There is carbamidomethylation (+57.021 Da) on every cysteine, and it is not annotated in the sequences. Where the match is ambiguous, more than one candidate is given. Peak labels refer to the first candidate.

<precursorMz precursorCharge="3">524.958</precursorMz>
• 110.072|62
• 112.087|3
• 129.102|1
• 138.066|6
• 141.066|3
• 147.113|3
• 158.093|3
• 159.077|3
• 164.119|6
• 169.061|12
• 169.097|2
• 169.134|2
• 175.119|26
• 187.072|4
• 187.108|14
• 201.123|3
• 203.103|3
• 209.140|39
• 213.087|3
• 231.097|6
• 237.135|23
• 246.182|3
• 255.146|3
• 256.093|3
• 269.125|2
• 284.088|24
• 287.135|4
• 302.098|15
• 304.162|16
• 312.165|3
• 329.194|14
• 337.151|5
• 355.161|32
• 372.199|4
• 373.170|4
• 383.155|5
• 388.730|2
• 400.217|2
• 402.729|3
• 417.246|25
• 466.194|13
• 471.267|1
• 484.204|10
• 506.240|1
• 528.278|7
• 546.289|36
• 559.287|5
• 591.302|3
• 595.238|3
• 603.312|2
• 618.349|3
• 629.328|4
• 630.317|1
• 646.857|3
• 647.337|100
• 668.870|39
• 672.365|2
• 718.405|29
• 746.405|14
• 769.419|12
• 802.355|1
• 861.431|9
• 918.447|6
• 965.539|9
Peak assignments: 175.119 y1, 329.194 y3, 559.287 y5, 672.365 y6, 769.419 y7, 965.539 y9, 618.349 y11 2+, 668.870 y12 2+, 718.405 y13 2+, 237.135 b2, 402.729 b7 2+, 158.093 y1-NH3, 255.146 y2-NH3, 312.165 y3-NH3, 591.302 b5-NH3, 209.140 a2, 372.199 int. TNR, 471.267 int. VTNR, 110.072 immonium H, 112.087 immonium R-NH3
Leading candidate: HVTNRPVPLTEGPR
Chance of being right: 99%
Elemental formula: C68H113N23O20 | Source protein: UDP-glucose 4-epimerase (Pden_2296, A1B4E3) | Protein positions: 273-286 | Species: Paracoccus denitrificans | Measured neutral mass: 1571.852 Da | Residues whose order the peaks leave open: N4-R5, P6-V7, T10-E11, G12-P13
Looks chimeric with: EGDVTEIER, charge 2, m/z 524.25; its peaks: 187.072 b2, 302.098 b3, 304.162 y2, 417.246 y3, 546.289 y4, 647.337 y5, 746.405 y6, 861.431 y7

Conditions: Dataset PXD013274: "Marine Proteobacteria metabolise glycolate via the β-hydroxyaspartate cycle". This one is from Paracoccus denitrificans PD1222. Sample details: strain: PD1222; material: cells; time: mid-exponential phase; extract: SDS lysate, tryptic peptides (SP3). Digestion was done with trypsin. Acquired on Q Exactive.